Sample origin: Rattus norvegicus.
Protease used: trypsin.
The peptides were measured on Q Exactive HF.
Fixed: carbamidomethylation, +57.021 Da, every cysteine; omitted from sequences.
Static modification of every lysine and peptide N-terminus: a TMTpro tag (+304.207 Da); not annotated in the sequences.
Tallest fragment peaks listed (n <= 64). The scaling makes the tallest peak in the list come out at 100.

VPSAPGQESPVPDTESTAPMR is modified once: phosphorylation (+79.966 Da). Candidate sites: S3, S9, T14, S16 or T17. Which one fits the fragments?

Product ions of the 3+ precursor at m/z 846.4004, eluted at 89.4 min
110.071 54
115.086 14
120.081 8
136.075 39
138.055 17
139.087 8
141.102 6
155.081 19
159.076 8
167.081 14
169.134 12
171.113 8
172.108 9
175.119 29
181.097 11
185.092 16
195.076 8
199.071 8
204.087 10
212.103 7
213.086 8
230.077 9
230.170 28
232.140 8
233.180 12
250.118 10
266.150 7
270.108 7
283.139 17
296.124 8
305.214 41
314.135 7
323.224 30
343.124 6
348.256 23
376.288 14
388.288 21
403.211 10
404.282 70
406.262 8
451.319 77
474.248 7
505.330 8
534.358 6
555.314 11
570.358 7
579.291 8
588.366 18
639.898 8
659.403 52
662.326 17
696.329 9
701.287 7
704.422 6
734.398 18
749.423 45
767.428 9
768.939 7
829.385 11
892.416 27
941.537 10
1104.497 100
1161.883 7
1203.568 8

The observation of y8 at 892.416, y10 at 1104.497 and y11 at 1203.568 is consistent with S9 and inconsistent with T14. The ion evidence from b3 at 588.366, b4 at 659.403 and b7 at 941.537 matches a modified S9 and not a modification on S3. There is a fit between y6 at 662.326, y8 at 892.416 and y10 at 1104.497 and S9, and none between y6 at 662.326, y8 at 892.416 and y10 at 1104.497 and S16. Position of the modification: S9. Written out: VPSAPGQES(ph)PVPDTESTAPMR.

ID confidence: very strong, 99%
Interpreted peaks: 175.12 -> y1, 283.14 -> internal PGQ, 296.12 -> internal PDT-H2O, 305.21 -> intact tag, 314.14 -> internal PDT, 376.29 -> a1, 403.21 -> y3, 404.28 -> b1, 474.25 -> y4, 570.36 -> b3-H2O, 588.37 -> b3, 659.40 -> b4, 662.33 -> y6, 892.42 -> y8, 941.54 -> b7, 1104.50 -> y10, 1203.57 -> y11